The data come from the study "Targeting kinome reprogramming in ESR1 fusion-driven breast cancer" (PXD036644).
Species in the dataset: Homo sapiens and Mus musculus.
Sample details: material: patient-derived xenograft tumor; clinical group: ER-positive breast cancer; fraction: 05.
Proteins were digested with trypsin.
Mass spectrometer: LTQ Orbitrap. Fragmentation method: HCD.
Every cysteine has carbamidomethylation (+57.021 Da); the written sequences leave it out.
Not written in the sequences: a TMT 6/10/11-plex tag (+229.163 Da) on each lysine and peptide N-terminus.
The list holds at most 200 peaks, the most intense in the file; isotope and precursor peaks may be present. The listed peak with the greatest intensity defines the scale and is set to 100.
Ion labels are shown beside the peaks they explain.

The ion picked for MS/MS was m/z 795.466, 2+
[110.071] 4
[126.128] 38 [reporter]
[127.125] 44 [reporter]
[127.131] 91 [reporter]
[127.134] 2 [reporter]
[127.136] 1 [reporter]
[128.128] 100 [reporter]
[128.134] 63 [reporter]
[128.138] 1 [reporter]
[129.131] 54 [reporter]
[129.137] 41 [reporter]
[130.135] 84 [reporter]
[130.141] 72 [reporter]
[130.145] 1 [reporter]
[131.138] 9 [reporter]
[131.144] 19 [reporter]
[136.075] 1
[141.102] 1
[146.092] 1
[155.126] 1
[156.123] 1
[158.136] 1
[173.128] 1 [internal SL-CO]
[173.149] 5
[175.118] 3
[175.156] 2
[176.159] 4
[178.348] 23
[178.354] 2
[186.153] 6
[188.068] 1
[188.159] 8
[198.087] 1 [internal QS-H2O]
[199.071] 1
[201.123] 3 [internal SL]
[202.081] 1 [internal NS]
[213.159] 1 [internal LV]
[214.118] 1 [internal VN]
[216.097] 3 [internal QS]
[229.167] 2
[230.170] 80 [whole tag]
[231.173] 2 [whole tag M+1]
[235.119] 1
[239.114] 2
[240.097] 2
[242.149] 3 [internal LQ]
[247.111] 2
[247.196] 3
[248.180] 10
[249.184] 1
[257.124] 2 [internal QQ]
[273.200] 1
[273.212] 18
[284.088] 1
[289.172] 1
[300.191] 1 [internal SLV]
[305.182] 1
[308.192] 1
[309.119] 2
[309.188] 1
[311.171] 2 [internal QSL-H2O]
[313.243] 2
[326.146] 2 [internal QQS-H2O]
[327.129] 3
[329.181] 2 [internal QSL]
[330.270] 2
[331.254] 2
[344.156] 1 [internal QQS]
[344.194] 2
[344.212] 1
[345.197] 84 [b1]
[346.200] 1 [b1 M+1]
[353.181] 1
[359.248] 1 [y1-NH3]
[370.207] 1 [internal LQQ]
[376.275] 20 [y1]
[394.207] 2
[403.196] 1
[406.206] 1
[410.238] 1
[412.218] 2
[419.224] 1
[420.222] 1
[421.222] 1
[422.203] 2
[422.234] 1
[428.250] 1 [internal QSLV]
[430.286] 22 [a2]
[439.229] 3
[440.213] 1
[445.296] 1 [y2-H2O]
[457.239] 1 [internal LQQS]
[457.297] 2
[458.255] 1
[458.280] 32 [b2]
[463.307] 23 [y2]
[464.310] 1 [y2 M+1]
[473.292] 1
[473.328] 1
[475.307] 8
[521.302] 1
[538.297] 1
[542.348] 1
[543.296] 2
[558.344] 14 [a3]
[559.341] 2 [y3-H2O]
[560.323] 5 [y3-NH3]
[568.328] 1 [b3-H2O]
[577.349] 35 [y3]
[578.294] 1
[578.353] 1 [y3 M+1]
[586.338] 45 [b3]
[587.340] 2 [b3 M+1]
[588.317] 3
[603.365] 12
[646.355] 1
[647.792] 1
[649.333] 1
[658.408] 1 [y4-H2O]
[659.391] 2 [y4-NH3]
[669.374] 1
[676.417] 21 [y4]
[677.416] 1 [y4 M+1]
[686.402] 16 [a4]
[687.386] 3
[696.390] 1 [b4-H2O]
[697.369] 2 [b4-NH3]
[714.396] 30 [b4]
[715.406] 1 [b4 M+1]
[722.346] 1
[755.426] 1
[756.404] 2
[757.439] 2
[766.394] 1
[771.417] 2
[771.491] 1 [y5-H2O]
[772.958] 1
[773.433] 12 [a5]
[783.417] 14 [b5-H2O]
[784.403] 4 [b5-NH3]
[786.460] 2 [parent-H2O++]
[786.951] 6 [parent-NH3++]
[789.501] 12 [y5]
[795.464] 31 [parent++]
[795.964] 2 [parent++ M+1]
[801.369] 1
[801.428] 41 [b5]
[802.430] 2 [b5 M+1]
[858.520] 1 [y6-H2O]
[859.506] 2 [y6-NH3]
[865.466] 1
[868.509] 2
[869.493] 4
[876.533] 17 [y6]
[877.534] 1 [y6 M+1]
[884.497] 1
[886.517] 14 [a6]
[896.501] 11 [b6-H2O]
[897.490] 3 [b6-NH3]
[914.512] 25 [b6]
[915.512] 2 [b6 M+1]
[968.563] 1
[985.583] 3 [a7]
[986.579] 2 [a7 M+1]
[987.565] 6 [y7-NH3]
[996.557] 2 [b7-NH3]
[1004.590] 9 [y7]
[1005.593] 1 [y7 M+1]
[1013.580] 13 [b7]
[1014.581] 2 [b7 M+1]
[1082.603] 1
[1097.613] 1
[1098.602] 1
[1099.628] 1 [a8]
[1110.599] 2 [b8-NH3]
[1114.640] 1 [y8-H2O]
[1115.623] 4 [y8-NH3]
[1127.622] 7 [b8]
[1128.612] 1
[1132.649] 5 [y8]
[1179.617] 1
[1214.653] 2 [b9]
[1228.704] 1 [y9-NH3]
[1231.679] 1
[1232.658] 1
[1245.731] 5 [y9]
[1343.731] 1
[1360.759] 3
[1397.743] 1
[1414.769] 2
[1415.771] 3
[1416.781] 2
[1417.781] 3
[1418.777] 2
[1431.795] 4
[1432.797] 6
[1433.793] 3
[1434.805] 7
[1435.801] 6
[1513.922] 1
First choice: DLQQSLVNSK
Probability: 99%
PTMs: only the fixed ones | Explained intensity: 84% | Bond coverage: 9 of 9 | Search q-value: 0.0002 | Species: Homo sapiens | Neutral mass: 1588.917 Da